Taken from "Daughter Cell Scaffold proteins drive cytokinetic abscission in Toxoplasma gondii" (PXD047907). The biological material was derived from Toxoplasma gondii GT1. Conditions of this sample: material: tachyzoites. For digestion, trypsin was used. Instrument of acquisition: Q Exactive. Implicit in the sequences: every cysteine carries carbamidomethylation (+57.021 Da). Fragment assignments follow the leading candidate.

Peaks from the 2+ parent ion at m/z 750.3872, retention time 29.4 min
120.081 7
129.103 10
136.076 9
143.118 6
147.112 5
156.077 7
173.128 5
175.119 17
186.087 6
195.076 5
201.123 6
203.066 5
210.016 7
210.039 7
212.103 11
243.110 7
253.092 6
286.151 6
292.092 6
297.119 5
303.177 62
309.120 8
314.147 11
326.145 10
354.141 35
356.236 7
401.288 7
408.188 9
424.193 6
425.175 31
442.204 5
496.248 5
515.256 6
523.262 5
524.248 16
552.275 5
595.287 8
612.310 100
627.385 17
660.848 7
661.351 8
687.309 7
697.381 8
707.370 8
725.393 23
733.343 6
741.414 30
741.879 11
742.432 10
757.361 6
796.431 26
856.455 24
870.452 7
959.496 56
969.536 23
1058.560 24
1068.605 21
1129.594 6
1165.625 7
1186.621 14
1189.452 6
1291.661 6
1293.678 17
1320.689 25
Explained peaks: imm(Y) at 136.076; y1 at 175.119; b2 at 186.087; b3 at 243.110; y2-NH3 at 286.151; b4-NH3 at 297.119; y2 at 303.177; b4 at 314.147; b5-NH3 at 354.141; b6-H2O at 424.193; b6-NH3 at 425.175; b6 at 442.204; y4 at 515.256; b7-H2O at 523.262; b7-NH3 at 524.248; y5-NH3 at 595.287; y5 at 612.310; b8-NH3 at 687.309; y6 at 725.393; b9-H2O at 757.361; y7 at 796.431; b10-H2O at 870.452; y8 at 959.496; y9 at 1058.560; y10 at 1129.594; y11 at 1186.621
Top hit: QGGAGAVYALPPDQR
Chance of being right: 99%
Modified residues: none | Monoisotopic mass: 1498.7528 Da | Error: +4.7 ppm | Backbone bonds with an ion: 12 of 14 | Protein match: Alanine--tRNA ligase (TGGT1_219540, S7WHV1) | Position in protein: 724-738 | Precursor neutral mass: 1498.760 Da | Residues the ladder does not order: Q1-G2, P12-D13